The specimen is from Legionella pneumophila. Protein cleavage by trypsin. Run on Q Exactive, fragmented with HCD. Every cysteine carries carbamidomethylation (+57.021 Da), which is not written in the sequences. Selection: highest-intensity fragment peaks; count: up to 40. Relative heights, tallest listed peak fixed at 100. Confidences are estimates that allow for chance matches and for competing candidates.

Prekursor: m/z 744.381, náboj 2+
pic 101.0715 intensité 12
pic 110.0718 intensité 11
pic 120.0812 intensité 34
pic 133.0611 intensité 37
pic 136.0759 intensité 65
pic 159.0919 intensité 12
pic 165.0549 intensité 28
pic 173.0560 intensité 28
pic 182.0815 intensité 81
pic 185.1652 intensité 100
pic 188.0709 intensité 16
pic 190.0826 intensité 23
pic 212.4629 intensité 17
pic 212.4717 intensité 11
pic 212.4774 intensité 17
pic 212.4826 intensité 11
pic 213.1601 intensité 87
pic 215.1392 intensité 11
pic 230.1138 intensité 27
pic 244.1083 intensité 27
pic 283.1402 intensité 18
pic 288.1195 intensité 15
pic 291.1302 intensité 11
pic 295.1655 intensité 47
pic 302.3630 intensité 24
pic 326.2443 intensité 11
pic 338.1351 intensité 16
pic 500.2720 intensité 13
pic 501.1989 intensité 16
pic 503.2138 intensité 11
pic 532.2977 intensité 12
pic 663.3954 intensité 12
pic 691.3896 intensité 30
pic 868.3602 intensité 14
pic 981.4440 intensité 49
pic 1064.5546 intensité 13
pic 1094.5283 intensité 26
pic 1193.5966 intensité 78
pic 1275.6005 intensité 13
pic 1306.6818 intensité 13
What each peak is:
| m/z | ion |
|---|---|
| 110.0718 | immonium H |
| 120.0812 | immonium F |
| 136.0759 | immonium Y |
| 182.0815 | y1 |
| 185.1652 | a2 |
| 213.1601 | b2 |
| 295.1655 | y2 |
| 326.2443 | b3 |
| 503.2138 | int PEFE |
| 663.3954 | a6 |
| 691.3896 | b6 |
| 1064.5546 | b9 |
| 1193.5966 | b10 |
| 1275.6005 | y10 |
| 1306.6818 | b11 |
ID: VLINNHPEFELY (secure)
Chemical formula: C70H102N16O20
Calculated mass: 1486.7456 Da
Intensity explained: 55%
Bonds covered: 6 of 11
Cleavage: one end was not made by the enzyme
Residues whose order the peaks leave open: V1-L2, N4-H6, P7-F9